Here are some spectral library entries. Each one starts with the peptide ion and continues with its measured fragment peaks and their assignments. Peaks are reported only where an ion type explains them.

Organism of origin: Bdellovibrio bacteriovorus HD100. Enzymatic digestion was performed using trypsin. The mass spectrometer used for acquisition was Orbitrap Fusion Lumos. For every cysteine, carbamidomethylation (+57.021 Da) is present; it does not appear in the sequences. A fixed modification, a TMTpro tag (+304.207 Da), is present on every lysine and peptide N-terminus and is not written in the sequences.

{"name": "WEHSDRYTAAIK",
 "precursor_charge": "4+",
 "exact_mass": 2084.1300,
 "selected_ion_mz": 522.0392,
 "ions": [[110.071, 15, "imm(H)"], [305.214, 19, "intact tag"], [451.319, 100, "y1"], [460.558, 11, "b8^3"], [491.293, 14, "b1"], [564.405, 16, "y2"], [620.335, 23, "b2"], [635.441, 4, "y3"], [664.879, 16, "y9^2"], [681.332, 8, "b8-18^2"], [690.340, 14, "b8^2"], [716.850, 6, "b9-18^2"], [725.855, 29, "b9^2"], [733.409, 5, "y10^2"], [761.373, 27, "b10^2"], [817.918, 4, "b11^2"]]}
Match probability: 99%

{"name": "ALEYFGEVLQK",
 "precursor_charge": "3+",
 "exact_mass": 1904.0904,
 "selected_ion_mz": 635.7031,
 "ions": [[120.081, 37, "imm(F)"], [136.075, 18, "imm(Y)"], [187.071, 11, "internal-GE"], [205.097, 6, "internal-FG"], [242.150, 4, "internal-LQ"], [281.679, 8, "y2-17^2"], [305.214, 8, "intact tag"], [334.139, 12, "internal-FGE"], [376.251, 13, "b1"], [451.320, 88, "y1"], [489.334, 14, "b2"], [561.367, 9, "y2-18"], [562.351, 29, "y2-17"], [579.378, 53, "y2"], [590.385, 3, "a3"], [618.377, 75, "b3"], [692.462, 40, "y3"], [753.446, 10, "a4"], [763.431, 9, "b4-18"], [781.440, 100, "b4"], [791.529, 7, "y4"], [900.514, 5, "a5"], [928.508, 22, "b5"], [985.530, 25, "b6"], [1086.574, 8, "a7"], [1114.572, 49, "b7"], [1213.646, 6, "b8"]]}
Match probability: 99%

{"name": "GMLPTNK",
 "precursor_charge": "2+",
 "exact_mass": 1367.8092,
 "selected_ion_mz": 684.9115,
 "ions": [[305.214, 11, "intact tag"], [362.236, 15, "b1"], [451.320, 15, "y1"], [465.282, 11, "a2"], [493.276, 59, "b2"], [565.362, 13, "y2"], [578.365, 17, "a3"], [606.360, 69, "b3"], [666.408, 7, "y3"], [676.397, 7, "precursor-17^2"], [745.453, 5, "y4-18"], [746.438, 3, "y4-17"], [763.463, 100, "y4"], [804.460, 6, "b5"], [876.546, 13, "y5"], [918.501, 8, "b6"], [1007.584, 5, "y6"]]}
Match probability: 99%

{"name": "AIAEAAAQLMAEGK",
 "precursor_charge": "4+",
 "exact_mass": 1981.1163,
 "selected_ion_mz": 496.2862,
 "ions": [[143.081, 9, "internal-AA"], [173.092, 9, "internal-AE-28"], [200.102, 7, "internal-AQ"], [201.087, 12, "internal-AE"], [226.163, 18, "y1^2"], [254.674, 13, "y2^2"], [271.140, 14, "internal-AAQ"], [305.215, 5, "intact tag"], [313.187, 7, "internal-AQL"], [376.250, 39, "b1"], [451.319, 33, "y1"], [489.334, 77, "b2"], [508.340, 100, "y2"], [532.373, 5, "a3"], [560.372, 55, "b3"], [619.372, 14, "y3-18"], [637.382, 34, "y3"], [689.413, 71, "b4"], [708.420, 35, "y4"], [760.449, 32, "b5"], [813.482, 5, "b6-18"], [831.489, 16, "b6"], [839.462, 11, "y5"], [902.526, 15, "b7"], [1030.581, 5, "b8"]]}
Match probability: 99%

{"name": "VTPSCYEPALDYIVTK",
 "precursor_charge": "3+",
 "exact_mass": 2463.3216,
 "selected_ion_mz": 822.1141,
 "ions": [[136.075, 26, "imm(Y)"], [305.213, 21, "intact tag"], [397.207, 76, "internal-PALD"], [404.281, 22, "b1"], [451.319, 84, "y1"], [505.329, 37, "b2"], [552.366, 81, "y2"], [637.225, 17, "internal-PSCYE"], [651.434, 74, "y3"], [764.518, 19, "y4"], [849.446, 23, "b5"], [1012.505, 13, "b6"], [1113.556, 15, "a7"], [1141.545, 100, "b7"]]}
Match probability: 99%